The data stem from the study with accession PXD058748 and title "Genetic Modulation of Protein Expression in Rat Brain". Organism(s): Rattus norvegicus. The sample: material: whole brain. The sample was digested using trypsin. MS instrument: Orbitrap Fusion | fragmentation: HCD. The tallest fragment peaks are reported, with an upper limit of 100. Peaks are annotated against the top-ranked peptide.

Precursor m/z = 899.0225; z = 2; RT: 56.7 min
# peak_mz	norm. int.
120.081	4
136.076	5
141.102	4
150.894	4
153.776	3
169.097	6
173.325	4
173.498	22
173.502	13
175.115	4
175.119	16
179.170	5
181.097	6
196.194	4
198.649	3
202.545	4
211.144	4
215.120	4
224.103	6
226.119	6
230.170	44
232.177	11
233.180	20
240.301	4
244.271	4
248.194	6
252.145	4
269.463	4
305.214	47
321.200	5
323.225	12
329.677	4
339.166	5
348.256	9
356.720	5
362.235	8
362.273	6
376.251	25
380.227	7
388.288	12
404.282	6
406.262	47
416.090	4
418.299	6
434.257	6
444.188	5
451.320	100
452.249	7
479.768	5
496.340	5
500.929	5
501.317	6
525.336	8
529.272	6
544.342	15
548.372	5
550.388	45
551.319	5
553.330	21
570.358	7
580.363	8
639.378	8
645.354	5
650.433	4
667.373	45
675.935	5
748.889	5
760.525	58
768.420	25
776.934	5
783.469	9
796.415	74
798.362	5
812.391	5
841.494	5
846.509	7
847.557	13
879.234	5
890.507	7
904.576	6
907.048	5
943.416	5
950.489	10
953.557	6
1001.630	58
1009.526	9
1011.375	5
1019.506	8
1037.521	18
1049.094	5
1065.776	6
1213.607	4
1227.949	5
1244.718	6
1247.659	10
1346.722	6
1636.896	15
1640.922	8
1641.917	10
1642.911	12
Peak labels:
y1+ +K[TMTpro]	451.32
y2+ +V	550.39
y4+ +PI	760.53
y5+ +S	847.56
y6+ +G	904.58
y7+ +P	1001.63
y7++	501.32
y9+ +NE	1244.72
b1+ +[TMTpro]-T	406.26
b2+ +F	553.33
b3+ +N	667.37
b4+ +E	796.42
b6+ +PG	950.49
b7+ +S	1037.52
b9+ +PI	1247.66
b10+ +V	1346.72
b7-H2O+	1019.51
a2+	525.34
a3+	639.38
a4+	768.42
a7+	1009.53
p-NH3++	890.51
int. PI	211.14
int. PGSP	339.17
int. PGSPI	452.25
int. PGSPIV	551.32
immonium F	120.08
cleaved tag	305.21
Top candidate: [TMTpro]-TFNEPGSPIVK[TMTpro] 99%
Molecular formula: C70[13C]14H135N15[15N]4O23
Monoisotopic mass: 1796.0329 Da
Precursor error: -1.4 ppm
Explained intensity: 55%
Bonds covered: 9 of 10
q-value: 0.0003